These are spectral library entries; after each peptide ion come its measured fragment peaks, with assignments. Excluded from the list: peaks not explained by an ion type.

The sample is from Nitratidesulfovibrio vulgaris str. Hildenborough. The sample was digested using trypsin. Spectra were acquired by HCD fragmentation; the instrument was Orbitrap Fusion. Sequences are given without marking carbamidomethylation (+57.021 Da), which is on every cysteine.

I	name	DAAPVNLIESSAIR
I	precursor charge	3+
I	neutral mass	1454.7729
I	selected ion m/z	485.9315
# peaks
[102.055, 10] immonium E
[158.093, 5] y1-NH3
[159.077, 31] a2
[169.134, 16] PV-CO internal
[175.120, 30] y1
[187.072, 37] b2
[197.129, 9] PV internal
[228.135, 8] NL internal
[258.109, 12] b3
[311.173, 39] PVN internal
[359.242, 5] y3
[424.258, 15] PVNL internal
[446.274, 10] y4
[533.306, 41] y5
[568.275, 10] b6
[644.339, 12] y6-H2O
[662.350, 100] y6
[681.361, 13] b7
[775.433, 27] y7
[888.522, 8] y8
[1002.563, 19] y9
Conf.: 99%

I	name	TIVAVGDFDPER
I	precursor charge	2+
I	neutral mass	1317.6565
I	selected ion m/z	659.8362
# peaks
[143.118, 8] VA-CO internal
[171.113, 10] VA internal
[175.120, 7] y1
[187.145, 100] a2
[215.140, 49] b2
[314.210, 31] b3
[384.187, 6] y3-NH3
[385.246, 26] b4
[401.216, 81] y3
[663.313, 32] y5
[778.344, 6] y6
[835.362, 93] y7
[934.433, 52] y8
[1005.468, 64] y9
[1104.531, 55] y10
Conf.: 99%

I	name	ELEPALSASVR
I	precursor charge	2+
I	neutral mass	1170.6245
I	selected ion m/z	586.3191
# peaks
[102.055, 11] a1
[141.103, 3] PA-CO internal
[169.098, 11] PA internal
[175.119, 5] y1
[215.140, 29] a2
[225.125, 9] b2-H2O
[243.135, 14] b2
[282.182, 2] PAL internal
[361.221, 5] y3
[400.737, 26] y8 2+
[432.258, 6] y4
[451.220, 3] b4-H2O
[519.291, 35] y5
[632.376, 22] y6
[703.413, 13] y7
[783.438, 2] y8-NH3
[800.466, 100] y8
[929.512, 10] y9
Conf.: 99%

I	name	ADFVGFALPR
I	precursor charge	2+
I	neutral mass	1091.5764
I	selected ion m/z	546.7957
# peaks
[120.081, 58] immonium F
[159.077, 1] a2
[175.119, 6] y1
[187.073, 7] b2
[219.150, 13] FV-CO internal
[235.109, 4] DF-CO internal
[247.145, 2] FV internal
[255.146, 9] y2-NH3
[263.103, 2] DF internal
[272.172, 10] y2
[276.135, 5] GFA internal
[334.141, 22] b3
[385.256, 6] y3
[456.295, 12] y4
[603.365, 14] y5
[660.386, 100] y6
[759.454, 29] y7
[906.521, 4] y8
Conf.: 99%